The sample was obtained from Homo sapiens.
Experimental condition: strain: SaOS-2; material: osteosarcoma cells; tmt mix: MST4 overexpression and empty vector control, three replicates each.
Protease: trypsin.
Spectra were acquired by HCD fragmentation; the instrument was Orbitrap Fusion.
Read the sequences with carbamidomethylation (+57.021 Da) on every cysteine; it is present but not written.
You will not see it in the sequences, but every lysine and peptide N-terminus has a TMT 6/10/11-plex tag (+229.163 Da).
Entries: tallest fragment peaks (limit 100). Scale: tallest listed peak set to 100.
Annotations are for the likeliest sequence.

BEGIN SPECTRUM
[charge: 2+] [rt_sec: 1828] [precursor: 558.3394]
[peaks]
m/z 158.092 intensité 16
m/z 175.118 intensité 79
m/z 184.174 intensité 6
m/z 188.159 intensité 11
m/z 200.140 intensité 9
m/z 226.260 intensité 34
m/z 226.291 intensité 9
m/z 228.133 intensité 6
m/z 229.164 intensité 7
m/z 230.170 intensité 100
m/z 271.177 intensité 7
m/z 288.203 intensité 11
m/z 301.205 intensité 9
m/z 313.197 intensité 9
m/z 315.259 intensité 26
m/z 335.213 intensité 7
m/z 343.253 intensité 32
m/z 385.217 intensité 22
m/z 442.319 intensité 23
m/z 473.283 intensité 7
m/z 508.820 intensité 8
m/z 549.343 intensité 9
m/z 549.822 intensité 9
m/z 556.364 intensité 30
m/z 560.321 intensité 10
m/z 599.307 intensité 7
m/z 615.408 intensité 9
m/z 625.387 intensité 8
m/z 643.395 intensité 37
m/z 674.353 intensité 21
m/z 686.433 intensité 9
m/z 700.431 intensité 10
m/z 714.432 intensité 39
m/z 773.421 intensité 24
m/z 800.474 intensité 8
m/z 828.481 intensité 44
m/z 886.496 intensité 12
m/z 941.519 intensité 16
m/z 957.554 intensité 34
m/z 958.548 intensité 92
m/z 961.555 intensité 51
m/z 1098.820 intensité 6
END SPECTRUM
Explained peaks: 158.092 is y1-NH3, 175.118 is y1, 200.140 is internal NI-CO, 228.133 is internal NI, 230.170 is whole tag, 271.177 is y2-NH3, 288.203 is y2, 315.259 is a1, 343.253 is b1, 385.217 is y3-NH3, 442.319 is b2, 473.283 is y4, 549.822 is parent-NH3++, 556.364 is b3, 560.321 is y5, 625.387 is b4-H2O, 643.395 is b4, 674.353 is y6, 686.433 is a5, 714.432 is b5, 773.421 is y7, 828.481 is b6
Call: LVNSANIR (99%)
Molecular formula: C45[13C]4H87N14[15N]O14 | Precursor error: -1.7 ppm | Matched intensity: 62% | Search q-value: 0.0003 | Observed mass: 1114.664 Da | Order not fixed by the main ion series: none